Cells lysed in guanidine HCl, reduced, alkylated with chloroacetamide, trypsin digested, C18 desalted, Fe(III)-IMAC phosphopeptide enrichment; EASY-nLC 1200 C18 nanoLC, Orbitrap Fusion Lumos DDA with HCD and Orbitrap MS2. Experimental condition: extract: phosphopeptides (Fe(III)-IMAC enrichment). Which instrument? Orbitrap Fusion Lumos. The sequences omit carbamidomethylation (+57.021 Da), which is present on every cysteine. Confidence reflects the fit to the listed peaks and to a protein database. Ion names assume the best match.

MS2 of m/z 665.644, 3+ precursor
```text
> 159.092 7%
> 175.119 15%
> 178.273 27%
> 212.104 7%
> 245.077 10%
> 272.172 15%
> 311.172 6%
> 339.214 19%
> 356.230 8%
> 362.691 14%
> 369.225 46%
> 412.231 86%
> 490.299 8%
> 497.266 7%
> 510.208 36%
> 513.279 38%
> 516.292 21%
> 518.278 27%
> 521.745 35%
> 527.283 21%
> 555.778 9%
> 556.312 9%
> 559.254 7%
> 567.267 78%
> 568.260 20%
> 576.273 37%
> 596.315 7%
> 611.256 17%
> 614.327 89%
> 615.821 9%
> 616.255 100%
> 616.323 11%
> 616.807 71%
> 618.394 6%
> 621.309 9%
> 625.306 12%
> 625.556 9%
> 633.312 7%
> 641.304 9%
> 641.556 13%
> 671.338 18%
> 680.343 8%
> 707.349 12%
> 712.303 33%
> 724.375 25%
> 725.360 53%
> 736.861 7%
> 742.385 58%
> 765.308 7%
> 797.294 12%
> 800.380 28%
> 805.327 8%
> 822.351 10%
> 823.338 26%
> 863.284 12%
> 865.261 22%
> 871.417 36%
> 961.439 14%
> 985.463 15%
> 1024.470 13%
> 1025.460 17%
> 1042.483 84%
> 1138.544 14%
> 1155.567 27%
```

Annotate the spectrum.
y1	175.119
y4	510.208
y5	611.256
y6	712.303
b3	356.230
b5	556.312
b6	671.338
b7	800.380
b8	871.417
b9	985.463
b10	1042.483
b10^2	521.745
b11	1155.567
y4-H3PO4	412.231
y5-H3PO4	513.279
y6-H3PO4	614.327
y7-H3PO4	742.385
y7-H2O	822.351
y7-NH3	823.338
b10-H2O	1024.470
b10-NH3	1025.460
b11-NH3	1138.544
b12-H2O^2	633.312
int. ED	245.077

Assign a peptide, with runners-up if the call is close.
KVQAEDEANGLQTTPAS[Phospho]R, confident

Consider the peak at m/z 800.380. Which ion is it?
Ion b7 is the peak at m/z 800.380: the first 7 residues (KVQAEDE), charge 1+.

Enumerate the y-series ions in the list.
y1, y4, y5 and y6.